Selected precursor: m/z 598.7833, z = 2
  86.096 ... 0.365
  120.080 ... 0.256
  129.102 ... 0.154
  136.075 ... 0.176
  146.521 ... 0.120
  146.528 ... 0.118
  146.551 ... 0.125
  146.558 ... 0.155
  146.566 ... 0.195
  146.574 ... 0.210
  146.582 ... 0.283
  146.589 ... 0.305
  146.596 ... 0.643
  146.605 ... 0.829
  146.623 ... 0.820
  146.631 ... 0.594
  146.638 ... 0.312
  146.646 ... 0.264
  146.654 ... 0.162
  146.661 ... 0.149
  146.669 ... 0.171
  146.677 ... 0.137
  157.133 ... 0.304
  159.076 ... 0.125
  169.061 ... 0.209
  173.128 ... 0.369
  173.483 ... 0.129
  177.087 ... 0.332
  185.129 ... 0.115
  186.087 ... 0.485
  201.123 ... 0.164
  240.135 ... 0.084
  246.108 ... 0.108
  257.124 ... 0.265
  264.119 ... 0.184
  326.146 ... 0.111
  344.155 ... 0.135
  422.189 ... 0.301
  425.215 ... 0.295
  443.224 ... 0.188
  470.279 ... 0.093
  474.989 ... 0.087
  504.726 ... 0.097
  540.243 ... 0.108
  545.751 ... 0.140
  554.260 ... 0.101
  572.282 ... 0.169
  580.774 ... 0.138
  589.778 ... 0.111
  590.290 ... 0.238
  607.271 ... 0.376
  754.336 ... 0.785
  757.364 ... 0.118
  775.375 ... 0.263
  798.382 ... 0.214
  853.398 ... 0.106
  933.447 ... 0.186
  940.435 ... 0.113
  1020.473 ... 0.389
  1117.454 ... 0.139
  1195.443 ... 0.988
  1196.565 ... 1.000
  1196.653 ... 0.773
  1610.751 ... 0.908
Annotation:
177.087 → y(2)
264.119 → y(3)
422.189 → y(5)
607.271 → y(7)
754.336 → y(8)
853.398 → y(9)
940.435 → y(10)
186.087 → b(2)
257.124 → b(3)
344.155 → b(4)
443.224 → b(5)
590.290 → b(6)
775.375 → b(8)
933.447 → b(10)
1020.473 → b(11)
159.076 → y(2)-H2O
246.108 → y(3)-H2O
169.061 → b(2)-NH3
326.146 → b(4)-H2O
425.215 → b(5)-H2O
572.282 → b(6)-H2O
757.364 → b(8)-H2O
589.778 → precursor-H2O^2+
120.080 → F immonium
Peptide call: GQASVFGQSASSA [99%]
Mods: none; Elemental formula: C49H77N15O20; Monoisotopic mass: 1195.5469 Da; Matched intensity: 32%; Cleavages seen: 8 of 12; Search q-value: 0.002; Protein: Nuclear pore complex protein Nup214 (NUP214, P35658); Location: 1727-1739; Organism: Homo sapiens; Observed mass: 1195.552 Da; Order taken from the database: G1-Q2, G7-Q8, S9-A10, S12-A13

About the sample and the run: Species sampled: Homo sapiens. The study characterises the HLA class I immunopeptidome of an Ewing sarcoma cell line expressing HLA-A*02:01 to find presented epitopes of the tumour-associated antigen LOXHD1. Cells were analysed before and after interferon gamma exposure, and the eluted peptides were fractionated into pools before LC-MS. Sample conditions: run type: fraction series; strain: SK-N-MC expressing HLA-A*02:01; material: cells; health: Ewing sarcoma; treatment: untreated; extract: HLA class I peptides (bb7.2 immunoprecipitation); fraction: 3. Protease digestion: not performed. The data come from Orbitrap Fusion.